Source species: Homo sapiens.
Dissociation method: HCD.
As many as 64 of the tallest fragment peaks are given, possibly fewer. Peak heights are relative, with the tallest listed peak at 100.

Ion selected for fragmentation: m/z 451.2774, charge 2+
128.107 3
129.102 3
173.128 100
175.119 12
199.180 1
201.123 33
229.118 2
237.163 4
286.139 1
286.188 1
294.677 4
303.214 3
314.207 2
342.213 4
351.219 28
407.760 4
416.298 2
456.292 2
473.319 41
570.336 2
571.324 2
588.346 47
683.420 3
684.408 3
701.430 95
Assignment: SILDGLKR
Est. probability: 50%
Runners-up: SLIDGIKR (50%)
The I/L forms fit the peaks equally well.
Precursor neutral mass: 900.540 Da
Explained peaks, assuming the first:
y1 175.119
y2 303.214
y3 416.298
y4 473.319
y4^2+ 237.163
y5 588.346
y5^2+ 294.677
y6 701.430
y6^2+ 351.219
y7^2+ 407.760
b2 201.123
b3 314.207
y2-NH3 286.188
y4-NH3 456.292
y5-H2O 570.336
y5-NH3 571.324
y6-H2O 683.420
y6-NH3 684.408
y6-H2O^2+ 342.213
a2 173.128
internal LD 229.118
internal LDG 286.139